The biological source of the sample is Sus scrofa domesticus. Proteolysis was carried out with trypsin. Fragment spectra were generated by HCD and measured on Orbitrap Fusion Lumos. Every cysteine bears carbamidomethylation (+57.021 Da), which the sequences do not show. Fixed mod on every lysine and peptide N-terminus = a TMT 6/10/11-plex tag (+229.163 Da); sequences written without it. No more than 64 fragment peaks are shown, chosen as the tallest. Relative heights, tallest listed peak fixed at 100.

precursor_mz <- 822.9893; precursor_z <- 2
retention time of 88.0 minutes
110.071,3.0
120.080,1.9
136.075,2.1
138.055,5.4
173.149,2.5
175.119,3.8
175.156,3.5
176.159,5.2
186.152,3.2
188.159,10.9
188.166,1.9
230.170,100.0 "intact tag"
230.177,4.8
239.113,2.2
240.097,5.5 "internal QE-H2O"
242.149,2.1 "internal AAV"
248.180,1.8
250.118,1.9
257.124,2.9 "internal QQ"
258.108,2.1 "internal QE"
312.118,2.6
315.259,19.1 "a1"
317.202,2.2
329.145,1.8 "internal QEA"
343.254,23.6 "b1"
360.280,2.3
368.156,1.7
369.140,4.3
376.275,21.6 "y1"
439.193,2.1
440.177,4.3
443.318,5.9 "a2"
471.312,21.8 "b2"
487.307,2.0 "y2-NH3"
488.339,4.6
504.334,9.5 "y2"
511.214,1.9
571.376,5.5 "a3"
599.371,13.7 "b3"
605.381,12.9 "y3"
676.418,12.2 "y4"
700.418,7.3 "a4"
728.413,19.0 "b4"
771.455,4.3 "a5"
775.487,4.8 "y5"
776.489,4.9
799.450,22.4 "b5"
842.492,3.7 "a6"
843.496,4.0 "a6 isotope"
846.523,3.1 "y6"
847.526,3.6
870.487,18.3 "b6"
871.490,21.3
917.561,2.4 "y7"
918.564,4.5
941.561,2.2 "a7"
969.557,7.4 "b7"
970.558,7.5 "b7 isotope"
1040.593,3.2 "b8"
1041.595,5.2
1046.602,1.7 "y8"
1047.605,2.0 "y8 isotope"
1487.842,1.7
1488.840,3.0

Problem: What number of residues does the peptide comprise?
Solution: Peptide length = 11 residues.

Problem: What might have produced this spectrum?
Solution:
1. LQQEAAVATQK (prob. 99%)

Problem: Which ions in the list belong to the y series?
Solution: y1, y2, y3, y4, y5, y6, y7 and y8.